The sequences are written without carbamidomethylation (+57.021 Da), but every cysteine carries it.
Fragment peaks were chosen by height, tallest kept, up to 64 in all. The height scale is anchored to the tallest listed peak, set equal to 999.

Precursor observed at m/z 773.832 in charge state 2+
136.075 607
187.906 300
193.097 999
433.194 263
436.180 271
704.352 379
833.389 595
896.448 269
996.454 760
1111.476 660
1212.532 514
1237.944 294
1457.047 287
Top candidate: GYNTDYEANCIAR
Confidence: fairly high, 90%
Mods: only the fixed ones | Formula: C64H95N19O24S | Monoisotopic mass: 1545.6518 Da | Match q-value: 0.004 | Protein: Cholesterol oxidase (ASPBRDRAFT_204420, A0A1L9URA2) | Location: 432-444 | Taxon: Aspergillus brasiliensis | Peptide ends: one end was not made by the enzyme | Order not fixed by the main ion series: G1-N3, A8-R13
Peak labels: 704.35 (y6), 833.39 (y7), 996.45 (y8), 1111.48 (y9), 1212.53 (y10), 436.18 (b4), 193.10 (a2), 136.08 (imm. Y)

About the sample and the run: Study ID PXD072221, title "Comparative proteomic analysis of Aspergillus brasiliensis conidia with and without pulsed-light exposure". The analysed material came from Aspergillus brasiliensis CBS 101740. enzyme=trypsin. The instrument in this experiment was Q Exactive HF.